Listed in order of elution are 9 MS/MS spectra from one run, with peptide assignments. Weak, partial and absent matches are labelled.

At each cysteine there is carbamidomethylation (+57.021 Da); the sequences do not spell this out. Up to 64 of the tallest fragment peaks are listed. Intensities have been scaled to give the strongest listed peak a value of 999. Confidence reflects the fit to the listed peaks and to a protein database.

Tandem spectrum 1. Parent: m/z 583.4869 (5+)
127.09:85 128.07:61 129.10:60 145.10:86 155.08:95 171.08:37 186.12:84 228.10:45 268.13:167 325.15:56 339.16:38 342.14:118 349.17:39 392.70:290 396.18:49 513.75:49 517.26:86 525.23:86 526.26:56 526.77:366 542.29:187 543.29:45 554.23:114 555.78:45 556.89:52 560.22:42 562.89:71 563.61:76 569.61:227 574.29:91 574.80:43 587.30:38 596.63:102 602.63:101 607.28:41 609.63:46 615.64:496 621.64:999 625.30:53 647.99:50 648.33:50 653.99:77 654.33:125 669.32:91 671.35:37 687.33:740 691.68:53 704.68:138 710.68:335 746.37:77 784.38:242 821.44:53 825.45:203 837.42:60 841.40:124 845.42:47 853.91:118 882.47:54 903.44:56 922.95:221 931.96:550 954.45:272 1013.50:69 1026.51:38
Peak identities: y5 at 517.26, y6 at 574.29, y7 at 687.33, y8 at 784.38, y8^2 at 392.70, y9 at 841.40, y10 at 954.45, b6 at 526.26, b11 at 1026.51, b11^2 at 513.75, b18^2 at 853.91, b18^3 at 569.61, b19^2 at 903.44, b19^3 at 602.63, b20^2 at 931.96, b20^3 at 621.64, b21^3 at 653.99, b22^3 at 691.68, b23^3 at 710.68, y1-18 at 129.10, y7-18 at 669.32, b20-18^2 at 922.95, internal GP-28 at 127.09, internal GP at 155.08, internal P(ox)G at 171.08, internal GK at 186.12, internal GPP(ox) at 268.13, internal GPP(ox)G at 325.15, b21^3 iso1 at 654.33
Candidates, best first:
  EGGKGPRGETGPAGRP(ox)GEVGPP(ox)GPP(ox)GP(ox)AGEK (prob. 0.35)

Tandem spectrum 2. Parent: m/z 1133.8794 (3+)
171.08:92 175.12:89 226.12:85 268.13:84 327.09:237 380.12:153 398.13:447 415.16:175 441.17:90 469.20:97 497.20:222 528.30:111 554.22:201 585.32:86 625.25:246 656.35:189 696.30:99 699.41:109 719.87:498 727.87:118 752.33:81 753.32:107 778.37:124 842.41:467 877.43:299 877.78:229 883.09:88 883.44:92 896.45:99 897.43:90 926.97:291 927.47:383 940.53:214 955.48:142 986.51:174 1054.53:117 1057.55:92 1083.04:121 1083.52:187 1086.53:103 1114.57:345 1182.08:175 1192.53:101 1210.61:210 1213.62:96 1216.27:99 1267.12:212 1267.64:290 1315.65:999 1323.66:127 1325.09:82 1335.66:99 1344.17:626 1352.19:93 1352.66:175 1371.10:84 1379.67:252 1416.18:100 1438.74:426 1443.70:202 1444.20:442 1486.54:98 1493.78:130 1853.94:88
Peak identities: none made
Candidates, best first: unknown

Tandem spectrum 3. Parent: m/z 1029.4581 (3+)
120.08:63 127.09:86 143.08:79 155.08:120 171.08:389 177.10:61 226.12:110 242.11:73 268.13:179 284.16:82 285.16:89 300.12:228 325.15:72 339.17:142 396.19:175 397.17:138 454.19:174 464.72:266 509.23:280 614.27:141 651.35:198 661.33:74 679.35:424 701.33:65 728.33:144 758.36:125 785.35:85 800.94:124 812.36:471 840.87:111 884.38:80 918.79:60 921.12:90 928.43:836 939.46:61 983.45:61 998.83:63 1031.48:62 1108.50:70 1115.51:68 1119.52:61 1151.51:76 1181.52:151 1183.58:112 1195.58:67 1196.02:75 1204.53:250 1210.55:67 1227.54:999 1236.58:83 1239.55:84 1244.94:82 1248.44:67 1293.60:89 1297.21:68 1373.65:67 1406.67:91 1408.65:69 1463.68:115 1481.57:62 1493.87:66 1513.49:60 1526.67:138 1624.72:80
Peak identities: y7 at 701.33, y8 at 758.36, y10 at 928.43, y10^2 at 464.72, y13 at 1227.54, y13^2 at 614.27, y16 at 1526.67, y17^2 at 812.36, y18^2 at 840.87, y25^2 at 1204.53, b3 at 284.16, b8 at 679.35, b15 at 1406.67, b16 at 1463.68, y25-17^2 at 1196.02, b8-18 at 661.33, a8 at 651.35, internal GP-28 at 127.09, internal P(ox)G-28 at 143.08, internal GP at 155.08, internal P(ox)G at 171.08, internal PQ at 226.12, internal P(ox)GA at 242.11, internal P(ox)GP at 268.13, internal P(ox)GE at 300.12, internal GPP(ox)G at 325.15, internal PP(ox)GA at 339.17, internal P(ox)GPQ at 396.19, imm(F) at 120.08
Candidates, best first:
  GLP(ox)GPP(ox)GAP(ox)GPQGFQGPP(ox)GEP(ox)GEP(ox)GGSGPMGPR (prob. 0.30)

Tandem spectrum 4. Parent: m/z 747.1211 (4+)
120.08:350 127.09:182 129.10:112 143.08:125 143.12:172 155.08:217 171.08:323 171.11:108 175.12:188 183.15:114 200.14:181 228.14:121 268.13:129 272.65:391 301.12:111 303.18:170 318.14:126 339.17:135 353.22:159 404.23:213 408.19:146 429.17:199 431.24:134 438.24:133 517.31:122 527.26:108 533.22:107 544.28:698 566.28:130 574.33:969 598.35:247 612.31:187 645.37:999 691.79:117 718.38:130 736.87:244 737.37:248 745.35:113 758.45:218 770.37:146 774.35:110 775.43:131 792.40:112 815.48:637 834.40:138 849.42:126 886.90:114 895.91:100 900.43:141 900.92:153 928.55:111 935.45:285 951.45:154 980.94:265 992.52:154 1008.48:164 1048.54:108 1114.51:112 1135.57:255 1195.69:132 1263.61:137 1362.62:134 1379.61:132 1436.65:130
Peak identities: y1 at 175.12, y3 at 303.18, y4 at 404.23, y5 at 517.31, y6 at 574.33, y7 at 645.37, y8 at 758.45, y9 at 815.48, y10 at 928.55, y13 at 1195.69, y13^2 at 598.35, y17^2 at 775.43, b4 at 301.12, b5 at 429.17, b15 at 1379.61, b16 at 1436.65, b20^2 at 895.91, b22^2 at 980.94, b25^2 at 1114.51, y16-17^2 at 718.38, b20-18^2 at 886.90, internal GP-28 at 127.09, internal P(ox)G-28 at 143.08, internal LG-28 at 143.12, internal GP at 155.08, internal P(ox)G at 171.08, internal LG at 171.11, internal GPP(ox) at 268.13, internal PP(ox)GA at 339.17, internal P(ox)GPLG at 438.24
Candidates, best first:
  GDAGQP(ox)GEKGPP(ox)GAQGPP(ox)GSP(ox)GPLGIAGLTGAR (prob. 0.30)

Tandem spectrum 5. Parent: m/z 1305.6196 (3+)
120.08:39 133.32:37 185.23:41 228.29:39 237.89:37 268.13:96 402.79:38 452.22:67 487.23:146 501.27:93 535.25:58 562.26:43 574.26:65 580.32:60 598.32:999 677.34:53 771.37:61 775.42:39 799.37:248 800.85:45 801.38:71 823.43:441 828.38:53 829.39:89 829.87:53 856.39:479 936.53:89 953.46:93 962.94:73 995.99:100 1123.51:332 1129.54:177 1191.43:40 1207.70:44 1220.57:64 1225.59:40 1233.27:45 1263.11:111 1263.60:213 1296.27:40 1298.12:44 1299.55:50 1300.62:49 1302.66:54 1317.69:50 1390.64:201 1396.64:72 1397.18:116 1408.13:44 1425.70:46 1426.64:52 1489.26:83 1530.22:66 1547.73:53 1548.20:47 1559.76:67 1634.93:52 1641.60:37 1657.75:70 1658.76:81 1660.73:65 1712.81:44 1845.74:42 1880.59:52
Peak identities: y4 at 501.27, y5 at 598.32, y7 at 823.43, y8 at 936.53, y11 at 1317.69, y18^2 at 995.99, y21^2 at 1129.54, y24^2 at 1263.11, y27^2 at 1396.64, y30^2 at 1530.22, b5 at 487.23, b6 at 574.26, b9 at 799.37, b10 at 856.39, b11 at 953.46, b13 at 1123.51, b13^2 at 562.26, b14 at 1220.57, b16 at 1390.64, b19 at 1657.75, b19^2 at 829.39, b22^2 at 962.94, y5-18 at 580.32, b31-17^2 at 1408.13, internal GPP(ox) at 268.13, internal PPQE at 452.22, internal PP(ox)GPP(ox)G at 535.25, imm(F) at 120.08, b19 iso1 at 1658.76
Candidates, best first:
  GRTGDSGPAGPP(ox)GPP(ox)GP(ox)PGPP(ox)GPPSGGYDFSFLPQPPQEK (prob. 0.20)
  GRTGDSGPAGPP(ox)GPP(ox)GPP(ox)GP(ox)PGPPSGGYDFSFLPQPPQEK (prob. 0.20)
The doubt is over which residue is modified.

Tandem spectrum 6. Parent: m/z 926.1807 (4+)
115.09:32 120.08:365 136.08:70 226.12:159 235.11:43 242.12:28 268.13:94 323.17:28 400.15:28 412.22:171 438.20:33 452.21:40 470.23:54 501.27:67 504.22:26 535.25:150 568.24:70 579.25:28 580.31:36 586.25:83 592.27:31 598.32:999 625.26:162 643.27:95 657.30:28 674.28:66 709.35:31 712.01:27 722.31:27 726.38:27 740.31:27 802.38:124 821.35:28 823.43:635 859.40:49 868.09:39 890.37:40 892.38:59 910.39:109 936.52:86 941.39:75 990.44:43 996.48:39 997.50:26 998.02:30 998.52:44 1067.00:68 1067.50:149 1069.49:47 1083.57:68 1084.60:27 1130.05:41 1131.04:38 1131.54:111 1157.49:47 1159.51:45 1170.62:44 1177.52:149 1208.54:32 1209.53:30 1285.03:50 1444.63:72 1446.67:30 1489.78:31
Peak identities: y4 at 501.27, y5 at 598.32, y6 at 726.38, y7 at 823.43, y7^2 at 412.22, y8 at 936.52, y9 at 1083.57, y10 at 1170.62, b7 at 586.25, b8 at 643.27, b9 at 740.31, b11 at 910.39, b14 at 1177.52, b17 at 1444.63, y5-18 at 580.31, y6-17 at 709.35, b5-18 at 400.15, b7-18 at 568.24, b8-18 at 625.26, b9-18 at 722.31, b11-18 at 892.38, b14-18 at 1159.51, internal PQ at 226.12, internal FS at 235.11, internal SGP at 242.12, internal GPP(ox) at 268.13, internal PQP at 323.17, internal P(ox)GPP(ox)G at 438.20, internal PPQE at 452.21, internal PP(ox)GPP(ox)G at 535.25, imm(F) at 120.08, imm(Y) at 136.08
Candidates, best first:
  TGDSGPAGPP(ox)GPP(ox)GPP(ox)GPP(ox)GPPSGGYDFSFLPQPPQEK (prob. 0.35)

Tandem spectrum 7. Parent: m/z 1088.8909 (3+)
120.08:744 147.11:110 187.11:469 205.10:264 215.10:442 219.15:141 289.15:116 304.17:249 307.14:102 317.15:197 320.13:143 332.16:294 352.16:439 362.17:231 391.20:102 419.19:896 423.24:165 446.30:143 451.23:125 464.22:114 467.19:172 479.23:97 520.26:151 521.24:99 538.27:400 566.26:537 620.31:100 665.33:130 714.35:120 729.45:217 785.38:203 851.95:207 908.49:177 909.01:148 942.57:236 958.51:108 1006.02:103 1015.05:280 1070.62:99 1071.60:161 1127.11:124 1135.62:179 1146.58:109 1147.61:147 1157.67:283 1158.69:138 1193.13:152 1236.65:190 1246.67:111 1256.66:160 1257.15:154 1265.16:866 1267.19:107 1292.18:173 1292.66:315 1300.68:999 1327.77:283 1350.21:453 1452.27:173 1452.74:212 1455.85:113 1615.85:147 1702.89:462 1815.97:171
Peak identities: y1 at 147.11, y4 at 446.30, y7 at 729.45, y9 at 942.57, y10 at 1070.62, y11 at 1157.67, y13 at 1327.77, y15 at 1615.85, y16 at 1702.89, y16^2 at 851.95, y17 at 1815.97, y17^2 at 908.49, y19^2 at 1015.05, y20^2 at 1071.60, y21^2 at 1135.62, y22^2 at 1193.13, y23^2 at 1236.65, y24^2 at 1265.16, y25^2 at 1300.68, y26^2 at 1350.21, y28^2 at 1452.27, b2 at 215.10, b3 at 362.17, b4 at 419.19, b5 at 566.26, b6 at 665.33, y21-17^2 at 1127.11, y25-17^2 at 1292.18, a2 at 187.11, a4 at 391.20, a5 at 538.27, internal FG at 205.10, internal VFG at 304.17, internal FGF at 352.16, internal VFGF at 451.23, imm(F) at 120.08
Candidates, best first:
  DVFGFVAGSDQLNVISCQGLSQGRP(ox)GISLVK (prob. 0.70)

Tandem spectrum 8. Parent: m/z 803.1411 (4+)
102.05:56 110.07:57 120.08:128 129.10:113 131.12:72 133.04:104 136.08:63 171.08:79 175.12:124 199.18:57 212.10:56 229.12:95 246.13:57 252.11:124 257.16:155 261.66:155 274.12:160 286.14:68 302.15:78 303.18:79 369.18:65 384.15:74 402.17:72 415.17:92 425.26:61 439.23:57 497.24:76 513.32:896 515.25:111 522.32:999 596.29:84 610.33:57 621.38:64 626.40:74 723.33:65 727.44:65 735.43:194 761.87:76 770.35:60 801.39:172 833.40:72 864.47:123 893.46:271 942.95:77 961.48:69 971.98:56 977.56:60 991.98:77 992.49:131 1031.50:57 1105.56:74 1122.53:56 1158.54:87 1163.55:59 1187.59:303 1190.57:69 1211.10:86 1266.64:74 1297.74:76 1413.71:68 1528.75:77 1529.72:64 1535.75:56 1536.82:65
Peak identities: y1 at 175.12, y3 at 425.26, y4 at 522.32, y4^2 at 261.66, y5 at 621.38, y6 at 735.43, y7 at 864.47, y8 at 977.56, y11 at 1266.64, y12 at 1413.71, y13 at 1528.75, y14^2 at 833.40, y17^2 at 991.98, y19^2 at 1105.56, y21^2 at 1211.10, b2 at 229.12, b3 at 286.14, b5 at 515.25, b4-18 at 369.18, b5-18 at 497.24, b6-18 at 610.33, b7-18 at 770.35, internal PN at 212.10, internal IC-28 at 246.13, internal IC at 274.12, internal PNNL at 439.23, imm(E) at 102.05, imm(H) at 110.07, imm(F) at 120.08, imm(C(cam)) at 133.04
Candidates, best first:
  IN(deam)GTQICPNNLVAFHDFSSDLENVPHLR at M+1 (prob. 0.85)

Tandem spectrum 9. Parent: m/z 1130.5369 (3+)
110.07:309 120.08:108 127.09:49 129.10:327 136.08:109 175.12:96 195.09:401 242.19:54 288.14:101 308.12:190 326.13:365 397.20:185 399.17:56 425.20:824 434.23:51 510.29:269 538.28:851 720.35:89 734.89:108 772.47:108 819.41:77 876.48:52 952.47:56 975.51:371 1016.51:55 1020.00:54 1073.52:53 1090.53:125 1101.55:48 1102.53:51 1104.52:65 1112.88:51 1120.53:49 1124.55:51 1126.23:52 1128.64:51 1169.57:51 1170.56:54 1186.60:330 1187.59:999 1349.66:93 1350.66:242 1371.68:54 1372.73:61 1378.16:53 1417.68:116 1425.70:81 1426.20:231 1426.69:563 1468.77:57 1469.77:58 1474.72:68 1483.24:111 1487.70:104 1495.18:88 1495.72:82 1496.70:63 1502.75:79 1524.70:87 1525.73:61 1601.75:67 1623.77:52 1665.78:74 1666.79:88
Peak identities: y1 at 175.12, y6 at 720.35, y7 at 819.41, y9 at 975.51, y10 at 1090.53, y11 at 1187.59, y12 at 1350.66, y13 at 1487.70, y14 at 1601.75, y18^2 at 1016.51, y24^2 at 1378.16, y25^2 at 1426.69, y26^2 at 1483.24, b2 at 195.09, b3 at 326.13, b4 at 425.20, b5 at 538.28, y11-18 at 1169.57, y11-17 at 1170.56, y25-18^2 at 1417.68, y26-17^2 at 1474.72, b3-18 at 308.12, a4 at 397.20, a5 at 510.29, precursor-18^3 at 1124.55, internal GMV at 288.14, imm(H) at 110.07, imm(F) at 120.08, imm(Y) at 136.08
Candidates, best first:
  HGMVIPSMYNN(deam)LGLFINHYPN(deam)GVVTVNCAR (prob. 0.50)
  HGMVIPSMYN(deam)NLGLFINHYPN(deam)GVVTVNCAR (prob. 0.45)
The doubt is over which residue is modified.

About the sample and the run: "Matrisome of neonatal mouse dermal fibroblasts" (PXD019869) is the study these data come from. Organism(s): Mus musculus. Sample details: material: extracellular matrix deposited by neonatal dermal fibroblasts; genotype: wild type; extract: decellularized matrix, urea solubilized, deglycosylated, Lys-C/trypsin digest. Digestion of the proteins employed trypsin. Instrument: LTQ Orbitrap Velos.